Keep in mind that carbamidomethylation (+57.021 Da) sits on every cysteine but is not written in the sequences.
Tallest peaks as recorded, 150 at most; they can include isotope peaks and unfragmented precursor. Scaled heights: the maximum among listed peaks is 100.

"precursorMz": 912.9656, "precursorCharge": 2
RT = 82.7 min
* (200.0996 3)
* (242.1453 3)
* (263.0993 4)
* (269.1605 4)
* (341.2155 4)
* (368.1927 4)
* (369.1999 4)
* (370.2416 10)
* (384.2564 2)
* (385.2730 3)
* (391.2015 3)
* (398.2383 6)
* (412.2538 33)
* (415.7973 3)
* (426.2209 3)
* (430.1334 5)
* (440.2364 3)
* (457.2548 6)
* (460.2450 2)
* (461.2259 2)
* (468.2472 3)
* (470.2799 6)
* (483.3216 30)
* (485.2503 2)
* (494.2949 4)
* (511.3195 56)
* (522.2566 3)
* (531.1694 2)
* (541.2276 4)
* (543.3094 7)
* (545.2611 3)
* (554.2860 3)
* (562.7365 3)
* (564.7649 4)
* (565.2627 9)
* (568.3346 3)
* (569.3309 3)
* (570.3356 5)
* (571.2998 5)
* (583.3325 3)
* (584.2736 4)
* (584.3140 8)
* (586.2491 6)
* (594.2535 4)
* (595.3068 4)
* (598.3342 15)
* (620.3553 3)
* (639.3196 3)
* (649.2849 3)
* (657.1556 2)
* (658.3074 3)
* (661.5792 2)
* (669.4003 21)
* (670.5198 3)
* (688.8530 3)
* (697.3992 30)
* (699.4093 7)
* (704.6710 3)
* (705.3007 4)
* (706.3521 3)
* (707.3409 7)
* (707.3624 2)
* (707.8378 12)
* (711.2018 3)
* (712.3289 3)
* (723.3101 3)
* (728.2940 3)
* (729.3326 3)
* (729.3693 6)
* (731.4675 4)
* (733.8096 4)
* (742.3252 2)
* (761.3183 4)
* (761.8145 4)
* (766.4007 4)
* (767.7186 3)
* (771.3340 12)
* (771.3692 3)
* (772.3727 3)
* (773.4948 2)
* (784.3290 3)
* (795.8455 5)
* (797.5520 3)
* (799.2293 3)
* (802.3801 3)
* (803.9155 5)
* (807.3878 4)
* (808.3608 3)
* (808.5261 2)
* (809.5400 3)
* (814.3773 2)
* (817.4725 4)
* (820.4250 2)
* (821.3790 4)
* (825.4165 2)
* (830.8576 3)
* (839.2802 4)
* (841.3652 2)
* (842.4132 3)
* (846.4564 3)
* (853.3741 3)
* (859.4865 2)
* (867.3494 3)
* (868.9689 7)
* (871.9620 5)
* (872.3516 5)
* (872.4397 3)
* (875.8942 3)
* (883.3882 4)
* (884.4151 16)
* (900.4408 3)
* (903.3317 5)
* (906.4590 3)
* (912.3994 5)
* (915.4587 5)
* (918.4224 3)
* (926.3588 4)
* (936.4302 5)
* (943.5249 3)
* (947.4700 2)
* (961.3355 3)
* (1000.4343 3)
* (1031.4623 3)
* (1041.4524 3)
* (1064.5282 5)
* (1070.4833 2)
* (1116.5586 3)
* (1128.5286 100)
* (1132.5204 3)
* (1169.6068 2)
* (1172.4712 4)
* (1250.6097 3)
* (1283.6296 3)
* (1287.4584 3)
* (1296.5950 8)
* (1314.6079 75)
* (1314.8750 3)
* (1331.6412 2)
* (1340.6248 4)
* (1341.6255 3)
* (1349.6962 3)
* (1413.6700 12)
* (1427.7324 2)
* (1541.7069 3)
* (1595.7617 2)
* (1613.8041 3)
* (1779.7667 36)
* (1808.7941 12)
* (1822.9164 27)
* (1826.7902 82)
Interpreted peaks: 384.26 is a4 | 398.24 is int. VAQV | 412.25 is b4 | 483.32 is a5 | 485.25 is int. AQVW | 494.29 is b5-NH3 | 511.32 is b5 | 564.76 is y9^2 | 586.25 is y4 | 669.40 is a6 | 697.40 is b6 | 706.35 is int. PFLGQY | 707.34 is y11^2 | 707.84 is y11^2 iso1 | 771.33 is y6 | 771.37 is y12^2 | 884.42 is y7 | 1064.53 is y9-CH4SO | 1128.53 is y9 | 1250.61 is y10-CH4SO | 1296.60 is y10-H2O | 1314.61 is y10 | 1413.67 is y11 | 1595.76 is y13-NH3
Proposed peptide: IVAQVWPFLGQYM(+15.99)EK
Confidence: 99%
Modifications: oxidation on M13
Elemental formula: C87H129N19O22S
Calculated mass: 1823.9280 Da
Precursor mass error: -6.2 ppm
Bonds covered: 7 of 14
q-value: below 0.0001
From protein: Extended synaptotagmin-1 (ESYT1, A0AAF6DMB5)
Position in protein: 149-163
Species: Bos taurus
Stretches of unproven order: I1-A3, P7-F8, G10-Q11, Y12-K15

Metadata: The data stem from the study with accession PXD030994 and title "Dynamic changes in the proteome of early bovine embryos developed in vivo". Species sampled: Bos taurus. Enzyme used for proteolysis: trypsin. For these measurements the instrument was timsTOF Pro.